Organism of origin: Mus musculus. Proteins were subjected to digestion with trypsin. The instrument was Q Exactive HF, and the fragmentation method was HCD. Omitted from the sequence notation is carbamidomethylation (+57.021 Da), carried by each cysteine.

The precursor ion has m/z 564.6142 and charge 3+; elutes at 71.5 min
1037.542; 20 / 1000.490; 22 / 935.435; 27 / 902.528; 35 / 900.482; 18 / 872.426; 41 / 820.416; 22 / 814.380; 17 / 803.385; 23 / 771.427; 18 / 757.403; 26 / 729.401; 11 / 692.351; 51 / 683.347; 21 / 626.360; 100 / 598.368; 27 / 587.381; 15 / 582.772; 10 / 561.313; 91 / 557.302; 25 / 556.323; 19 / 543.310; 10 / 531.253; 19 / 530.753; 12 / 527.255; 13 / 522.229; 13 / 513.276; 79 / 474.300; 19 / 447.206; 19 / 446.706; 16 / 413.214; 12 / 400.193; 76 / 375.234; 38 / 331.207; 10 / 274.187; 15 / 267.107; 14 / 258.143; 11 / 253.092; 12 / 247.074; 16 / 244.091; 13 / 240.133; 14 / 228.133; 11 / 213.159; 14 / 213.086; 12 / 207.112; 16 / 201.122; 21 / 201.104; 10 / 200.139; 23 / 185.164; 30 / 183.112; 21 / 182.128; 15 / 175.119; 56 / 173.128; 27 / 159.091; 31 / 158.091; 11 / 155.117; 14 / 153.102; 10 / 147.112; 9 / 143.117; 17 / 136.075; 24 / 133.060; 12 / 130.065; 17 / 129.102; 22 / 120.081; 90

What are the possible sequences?
* RQDLLMDQMWTVR [secure]

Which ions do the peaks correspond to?
- 158.091: y1-NH3
- 159.091: Imm-W
- 173.128: internal TV-CO
- 175.119: y1
- 183.112: internal TV-H2O
- 201.122: internal TV
- 244.091: internal QD
- 247.074: internal MD
- 274.187: y2
- 375.234: y3
- 400.193: b3
- 513.276: b4
- 543.310: y4-H2O
- 561.313: y4
- 598.368: a5
- 626.360: b5
- 692.351: y5
- 729.401: a6
- 757.403: b6
- 803.385: y6-NH3
- 820.416: y6
- 872.426: b7
- 935.435: y7
- 1000.490: b8

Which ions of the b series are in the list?
b3, b4, b5, b6, b7 and b8.